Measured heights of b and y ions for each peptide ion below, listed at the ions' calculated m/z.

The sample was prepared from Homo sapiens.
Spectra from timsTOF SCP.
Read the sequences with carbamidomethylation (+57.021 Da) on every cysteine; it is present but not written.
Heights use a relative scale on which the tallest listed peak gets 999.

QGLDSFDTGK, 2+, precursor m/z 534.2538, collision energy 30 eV
> (420.209 | 579) "y4"
> (567.277 | 759) "y5"
> (654.309 | 879) "y6"
> (763.326 | 533) "b7"
> (769.336 | 999) "y7"
> (921.395 | 376) "b9"
> (939.442 | 413) "y9"

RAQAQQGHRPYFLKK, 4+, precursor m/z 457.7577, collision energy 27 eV
> (275.208 | 631) "y2"
> (278.154 | 695) "b5^2+"
> (356.204 | 642) "b3"
> (388.292 | 152) "y3"
> (427.241 | 964) "b4"
> (517.274 | 397) "b9^2+"
> (535.360 | 461) "y4"
> (544.822 | 999) "y8^2+"
> (555.300 | 427) "b5"
> (573.333 | 660) "y9^2+"
> (637.362 | 520) "y10^2+"
> (701.391 | 549) "y11^2+"
> (777.408 | 304) "b13^2+"
> (951.577 | 310) "y7"

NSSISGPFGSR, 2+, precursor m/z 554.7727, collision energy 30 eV
> (289.114 | 292) "b3"
> (402.198 | 999) "b4"
> (489.230 | 254) "b5"
> (563.294 | 146) "y5"
> (620.315 | 393) "y6"
> (707.347 | 475) "y7"
> (820.431 | 370) "y8"
> (907.463 | 232) "y9"

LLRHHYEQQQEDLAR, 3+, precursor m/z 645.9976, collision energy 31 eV
> (329.201 | 877) "b5^2+"
> (359.240 | 461) "y3"
> (383.277 | 522) "b3"
> (410.732 | 527) "b6^2+"
> (430.217 | 522) "y7^2+"
> (474.267 | 855) "y4"
> (475.254 | 611) "b7^2+"
> (494.246 | 849) "y8^2+"
> (520.335 | 377) "b4"
> (539.283 | 594) "b8^2+"
> (603.310 | 699) "y5"
> (603.312 | 439) "b9^2+"
> (640.299 | 999) "y10^2+"
> (657.394 | 361) "b5"
> (667.342 | 699) "b10^2+"
> (731.368 | 300) "y6"
> (789.376 | 233) "b12^2+"
> (845.918 | 511) "b13^2+"
> (855.409 | 866) "y13^2+"
> (859.427 | 344) "y7"
> (911.951 | 266) "y14^2+"
> (949.500 | 261) "b7"
> (987.485 | 411) "y8"
> (1116.528 | 250) "y9"
> (1205.617 | 233) "b9"
> (1279.591 | 228) "y10"

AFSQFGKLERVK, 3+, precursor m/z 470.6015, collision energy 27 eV
> (219.113 | 186) "b2"
> (322.708 | 243) "y5^2+"
> (386.756 | 335) "y6^2+"
> (402.282 | 264) "y3"
> (415.266 | 267) "y7^2+"
> (434.203 | 327) "b4"
> (488.801 | 327) "y8^2+"
> (531.325 | 413) "y4"
> (552.830 | 298) "y9^2+"
> (596.346 | 999) "y10^2+"
> (638.293 | 201) "b6"
> (644.409 | 345) "y5"
> (669.880 | 288) "y11^2+"
> (772.504 | 118) "y6"
> (829.525 | 188) "y7"
> (976.594 | 186) "y8"

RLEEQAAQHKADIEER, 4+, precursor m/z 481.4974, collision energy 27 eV
> (270.192 | 254) "b2"
> (273.648 | 315) "y4^2+"
> (304.162 | 527) "y2"
> (364.190 | 376) "b6^2+"
> (399.235 | 581) "b3"
> (430.727 | 427) "y7^2+"
> (433.204 | 719) "y3"
> (499.257 | 999) "y8^2+"
> (528.278 | 350) "b4"
> (546.288 | 370) "y4"
> (563.286 | 411) "y9^2+"
> (596.315 | 222) "b10^2+"
> (598.805 | 700) "y10^2+"
> (634.323 | 408) "y11^2+"
> (656.336 | 360) "b5"
> (661.315 | 572) "y5"
> (689.347 | 289) "b12^2+"
> (698.352 | 273) "y12^2+"
> (727.373 | 241) "b6"
> (732.352 | 392) "y6"
> (745.889 | 238) "b13^2+"
> (762.874 | 302) "y13^2+"
> (798.410 | 170) "b7"
> (860.447 | 318) "y7"
> (926.469 | 196) "b8"
> (997.506 | 157) "y8"
> (1125.565 | 254) "y9"
> (1196.602 | 263) "y10"

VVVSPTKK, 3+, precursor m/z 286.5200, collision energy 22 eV
> (237.158 | 829) "y4^2+"
> (275.208 | 999) "y2"
> (376.255 | 477) "y3"
> (385.245 | 457) "b4"
> (473.308 | 901) "y4"
> (560.340 | 568) "y5"
> (659.409 | 431) "y6"

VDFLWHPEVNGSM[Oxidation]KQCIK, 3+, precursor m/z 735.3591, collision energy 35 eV
> (362.171 | 556) "b3"
> (399.700 | 424) "b6^2+"
> (448.227 | 999) "b7^2+"
> (475.255 | 570) "b4"
> (512.748 | 624) "b8^2+"
> (541.260 | 434) "y9^2+"
> (655.316 | 395) "y11^2+"
> (798.393 | 804) "b6"
> (895.446 | 814) "b7"
> (910.448 | 346) "y7"
> (1024.489 | 551) "b8"
> (1081.513 | 580) "y9"
> (1123.557 | 132) "b9"
> (1309.624 | 312) "y11"

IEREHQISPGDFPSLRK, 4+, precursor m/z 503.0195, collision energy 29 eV
> (300.695 | 530) "y5^2+"
> (416.298 | 170) "y3"
> (453.743 | 808) "b7^2+"
> (503.330 | 561) "y4"
> (552.296 | 798) "y10^2+"
> (574.296 | 608) "b10^2+"
> (600.383 | 927) "y5"
> (665.337 | 999) "b5"
> (747.451 | 283) "y6"
> (793.395 | 438) "b6"
> (906.479 | 391) "b7"
> (919.500 | 252) "y8"

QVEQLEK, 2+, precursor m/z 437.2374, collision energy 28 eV
> (276.155 | 441) "y2"
> (357.177 | 505) "b3"
> (389.239 | 610) "y3"
> (485.235 | 412) "b4"
> (517.298 | 703) "y4"
> (598.320 | 302) "b5"
> (646.341 | 999) "y5"
> (745.409 | 593) "y6"